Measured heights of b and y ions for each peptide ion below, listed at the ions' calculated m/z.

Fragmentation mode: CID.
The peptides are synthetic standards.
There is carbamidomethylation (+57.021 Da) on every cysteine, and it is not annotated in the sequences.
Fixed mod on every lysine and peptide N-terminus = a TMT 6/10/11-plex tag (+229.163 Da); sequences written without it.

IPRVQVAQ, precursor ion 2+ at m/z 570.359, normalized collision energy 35
218.11 4.0 "y2"
343.25 41.0 "b1"
348.24 3.0 "b4(2+)"
399.24 2.0 "y7(2+)"
412.27 16.0 "b5(2+)"
440.31 5.0 "b2"
445.24 1.0 "y4"
461.81 21.0 "b6(2+)"
497.32 68.0 "b7(2+)"
544.31 6.0 "y5"
596.41 4.0 "b3"
695.48 2.0 "b4"
700.41 2.0 "y6"
797.46 100.0 "y7"
823.54 4.0 "b5"
922.60 5.0 "b6"
993.64 11.0 "b7"

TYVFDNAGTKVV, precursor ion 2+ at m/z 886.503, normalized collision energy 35
331.22 12.0 "b1"
494.28 24.0 "b2"
516.80 1.0 "y8(2+)"
574.41 7.0 "y3"
593.35 34.0 "b3"
675.46 5.0 "y4"
732.48 20.0 "y5"
740.42 16.0 "b4"
778.43 87.0 "b10(2+)"
803.52 14.0 "y6"
827.96 100.0 "b11(2+)"
855.45 93.0 "b5"
917.56 85.0 "y7"
969.49 14.0 "b6"
1032.59 21.0 "y8"
1040.53 14.0 "b7"
1097.55 5.0 "b8"
1179.66 38.0 "y9"
1198.59 4.0 "b9"
1278.73 14.0 "y10"
1441.79 13.0 "y11"

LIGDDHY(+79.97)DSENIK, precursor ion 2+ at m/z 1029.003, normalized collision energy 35
343.25 18.0 "b1"
376.28 25.0 "y1"
456.34 21.0 "b2"
489.36 13.0 "y2"
513.36 7.0 "b3"
589.27 2.0 "y7(2+)"
603.40 23.0 "y3"
628.39 81.0 "b4"
657.80 2.0 "y8(2+)"
663.28 1.0 "b9(2+)"
715.31 2.0 "y9(2+)"
732.45 5.0 "y4"
743.41 100.0 "b5"
784.83 5.0 "b11(2+)"
801.34 15.0 "y11(2+)"
819.48 96.0 "y5"
841.37 3.0 "b12(2+)"
857.88 14.0 "y12(2+)"
880.47 10.0 "b6"
934.50 15.0 "y6"
1123.50 5.0 "b7"
1177.53 9.0 "y7"
1238.53 56.0 "b8"
1314.59 71.0 "y8"
1325.56 2.0 "b9"
1429.62 47.0 "y9"
1454.60 10.0 "b10"
1544.65 3.0 "y10"
1568.65 6.0 "b11"
1601.67 19.0 "y11"
1681.73 16.0 "b12"
1714.75 9.0 "y12"

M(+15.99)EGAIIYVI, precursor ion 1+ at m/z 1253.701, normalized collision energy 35
506.25 4.0 "b2"
563.27 2.0 "b3"
634.31 15.0 "b4"
747.39 41.0 "b5"
860.47 60.0 "b6"
1023.54 70.0 "b7"
1122.61 100.0 "b8"

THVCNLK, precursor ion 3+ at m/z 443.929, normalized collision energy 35
234.64 5.7 "b2(2+)"
284.18 17.1 "b3(2+)"
302.21 2.9 "y3(2+)"
331.22 14.3 "b1"
364.19 48.6 "b4(2+)"
376.28 100.0 "y1"
382.22 31.4 "y4(2+)"
421.21 100.0 "b5(2+)"
431.75 57.1 "y5(2+)"
468.28 74.3 "b2"
477.76 40.0 "b6(2+)"
489.36 40.0 "y2"
500.28 11.4 "y6(2+)"
567.35 45.7 "b3"
603.40 45.7 "y3"
727.38 2.9 "b4"
763.43 14.3 "y4"
841.42 2.9 "b5"
999.56 2.9 "y6"

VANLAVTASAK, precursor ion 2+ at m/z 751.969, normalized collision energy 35
329.24 29.0 "b1"
376.28 30.0 "y1"
400.28 21.0 "b2"
447.31 20.0 "y2"
514.32 55.0 "b3"
534.34 45.0 "y3"
587.85 1.0 "y10(2+)"
605.38 39.0 "y4"
627.40 63.0 "b4"
698.44 89.0 "b5"
706.43 100.0 "y5"
797.51 66.0 "b6"
805.50 61.0 "y6"
876.54 81.0 "y7"
898.56 27.0 "b7"
969.59 15.0 "b8"
989.62 23.0 "y8"
1056.63 13.0 "b9"
1103.66 28.0 "y9"
1127.66 4.0 "b10"
1174.70 50.0 "y10"

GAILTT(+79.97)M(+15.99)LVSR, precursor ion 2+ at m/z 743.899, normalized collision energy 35
262.15 6.0 "y2"
287.19 8.0 "b1"
358.23 8.0 "b2"
361.22 4.0 "y3"
401.68 5.0 "y6(2+)"
471.31 12.0 "b3"
474.30 8.0 "y4"
508.75 1.0 "y8(2+)"
584.40 10.0 "b4"
600.81 1.0 "y10(2+)"
621.34 28.0 "y5"
685.44 100.0 "b5"
802.35 2.0 "y6"
866.46 1.0 "b6"
903.40 6.0 "y7"
1013.49 3.0 "b7"
1016.48 6.0 "y8"
1126.58 6.0 "b8"
1129.57 3.0 "y9"
1200.61 1.0 "y10"
1225.65 6.0 "b9"
1312.68 4.0 "b10"

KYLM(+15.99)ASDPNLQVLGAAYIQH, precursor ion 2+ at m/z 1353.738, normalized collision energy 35
560.28 4.0 "y4"
587.43 7.0 "b1"
631.32 5.0 "y5"
702.36 3.0 "y6"
750.49 5.0 "b2"
759.38 11.0 "y7"
804.45 4.0 "b10(2+)"
863.58 8.0 "b3"
868.48 13.0 "b11(2+)"
872.46 10.0 "y8"
918.01 16.0 "b12(2+)"
971.53 14.0 "y9"
974.55 9.0 "b13(2+)"
1003.06 8.0 "b14(2+)"
1010.61 6.0 "b4"
1038.58 22.0 "b15(2+)"
1060.53 1.0 "y19(2+)"
1074.10 31.0 "b16(2+)"
1081.65 4.0 "b5"
1099.59 2.0 "y10"
1155.63 20.0 "b17(2+)"
1168.68 5.0 "b6"
1212.17 8.0 "b18(2+)"
1212.67 10.0 "y11"
1276.20 10.0 "b19(2+)"
1283.71 100.0 "b7"
1326.72 1.0 "y12"
1423.77 76.0 "y13"
1494.80 3.0 "b9"
1538.80 2.0 "y14"
1607.89 6.0 "b10"
1625.83 2.0 "y15"
1696.87 2.0 "y16"
1735.95 7.0 "b11"
1835.01 10.0 "b12"
1948.10 9.0 "b13"

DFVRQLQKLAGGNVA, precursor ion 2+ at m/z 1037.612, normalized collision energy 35
345.20 2.0 "b1"
492.27 3.0 "b2"
591.33 4.0 "b3"
664.40 1.0 "y11(2+)"
737.45 25.0 "b8(2+)"
742.45 3.0 "y12(2+)"
747.44 4.0 "b4"
791.98 2.0 "y13(2+)"
793.99 33.0 "b9(2+)"
829.51 42.0 "b10(2+)"
858.02 13.0 "b11(2+)"
865.52 100.0 "y14(2+)"
875.49 3.0 "b5"
886.53 11.0 "b12(2+)"
943.55 58.0 "b13(2+)"
958.59 17.0 "y8"
988.58 6.0 "b6"
993.09 34.0 "b14(2+)"
1086.65 4.0 "y9"
1116.64 7.0 "b7"
1199.73 3.0 "y10"
1327.79 3.0 "y11"
1473.89 3.0 "b8"
1483.89 3.0 "y12"
1582.96 1.0 "y13"
1586.98 2.0 "b9"
1658.02 1.0 "b10"
1730.03 4.0 "y14"